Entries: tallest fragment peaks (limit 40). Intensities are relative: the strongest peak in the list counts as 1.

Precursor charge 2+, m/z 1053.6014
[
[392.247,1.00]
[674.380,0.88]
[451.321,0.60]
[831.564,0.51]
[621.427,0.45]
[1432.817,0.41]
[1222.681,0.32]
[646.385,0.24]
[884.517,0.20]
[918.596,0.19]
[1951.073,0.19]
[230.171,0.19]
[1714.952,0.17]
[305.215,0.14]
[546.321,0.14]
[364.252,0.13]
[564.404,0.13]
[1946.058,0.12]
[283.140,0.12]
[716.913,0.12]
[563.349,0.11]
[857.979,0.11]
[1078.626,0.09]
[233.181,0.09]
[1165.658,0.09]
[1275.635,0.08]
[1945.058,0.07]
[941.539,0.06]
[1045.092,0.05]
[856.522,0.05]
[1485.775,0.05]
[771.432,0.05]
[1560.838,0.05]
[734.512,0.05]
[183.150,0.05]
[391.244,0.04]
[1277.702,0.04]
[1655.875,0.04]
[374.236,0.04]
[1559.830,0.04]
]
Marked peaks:
283.140,internal-PGQ
305.215,whole tag
364.252,a1
392.247,b1
451.321,y1
546.321,b3
564.404,y2
621.427,y3
646.385,a4
674.380,b4
716.913,y11²⁺
734.512,y4
771.432,b5
831.564,y5
856.522,a6
857.979,y14²⁺
884.517,b6
918.596,y6
941.539,b7
1045.092,parent-NH3²⁺
1078.626,y7
1165.658,y8
1222.681,y9
1275.635,b10
1432.817,y11
1485.775,b12
1655.875,b14
1714.952,y14
Top candidate: (+304.21)-SPGQPIGSC(+57.02)SPLGLK(+304.21)
Conf.: near certain, 99%
Alternatives: none in contention
Calculated monoisotopic mass: 2105.1800 Da
Backbone bonds with an ion: 13 of 14
Taxon: Homo sapiens
Precursor neutral mass: 2105.188 Da

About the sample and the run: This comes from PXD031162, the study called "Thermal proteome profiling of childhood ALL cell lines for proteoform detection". Sample: Homo sapiens. Cells heated 3 min at 8 temperatures (41–63 °C), freeze-thaw lysis, soluble fraction digested with Lys-C/trypsin, TMTpro 16-plex labeled (two cell lines per set), HiRIEF fractionation (pI 3-10), nanoLC C18 on Q Exactive HF, DDA top5 HCD. Experimental condition: material: cells; health: childhood B cell precursor acute lymphoblastic leukemia; extract: soluble protein after heat treatment; fraction: 57. Protease for the digest: trypsin. Acquired on Q Exactive HF with HCD.